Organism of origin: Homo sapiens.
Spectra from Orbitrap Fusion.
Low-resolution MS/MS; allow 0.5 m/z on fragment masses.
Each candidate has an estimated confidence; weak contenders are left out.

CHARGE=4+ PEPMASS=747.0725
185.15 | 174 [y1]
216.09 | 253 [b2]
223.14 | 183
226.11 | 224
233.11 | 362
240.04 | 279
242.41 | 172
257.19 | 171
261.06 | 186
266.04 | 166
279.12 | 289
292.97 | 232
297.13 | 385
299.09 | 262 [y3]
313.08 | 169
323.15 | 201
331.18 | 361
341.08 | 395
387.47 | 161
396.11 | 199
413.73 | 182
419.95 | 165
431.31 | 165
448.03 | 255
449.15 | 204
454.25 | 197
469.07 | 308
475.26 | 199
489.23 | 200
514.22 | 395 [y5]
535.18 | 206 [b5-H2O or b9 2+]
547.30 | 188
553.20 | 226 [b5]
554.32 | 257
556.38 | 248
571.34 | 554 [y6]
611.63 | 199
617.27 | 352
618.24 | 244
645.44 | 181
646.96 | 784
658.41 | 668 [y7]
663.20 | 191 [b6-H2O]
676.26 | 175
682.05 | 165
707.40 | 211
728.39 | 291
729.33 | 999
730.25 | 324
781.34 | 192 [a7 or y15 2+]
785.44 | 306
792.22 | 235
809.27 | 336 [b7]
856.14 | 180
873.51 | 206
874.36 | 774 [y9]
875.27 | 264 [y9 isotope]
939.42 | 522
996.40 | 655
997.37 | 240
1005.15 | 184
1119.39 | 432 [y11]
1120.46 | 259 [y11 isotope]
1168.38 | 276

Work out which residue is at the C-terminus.
Arginine, i.e. R.

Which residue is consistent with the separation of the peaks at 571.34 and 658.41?
Gap: 87.07 | Match: serine (S) | Residue mass: 87.03

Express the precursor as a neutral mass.
The calculation (m/z − 1.00728) × 4 returns 2984.261 Da.

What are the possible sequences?
QSSYSQQPYNNQGQQQNMESSGSQGGR(+10.01) 99%

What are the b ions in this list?
b2, b5 and b7.

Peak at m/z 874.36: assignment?
m/z 874.36, ion y9, the last 9 residues (ESSGSQGGR), charge 1+.

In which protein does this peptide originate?
TATA-binding protein-associated factor 2N (TAF15, Q92804), residues 75 to 101.

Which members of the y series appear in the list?
y1, y3, y5, y6, y7, y9 and y11.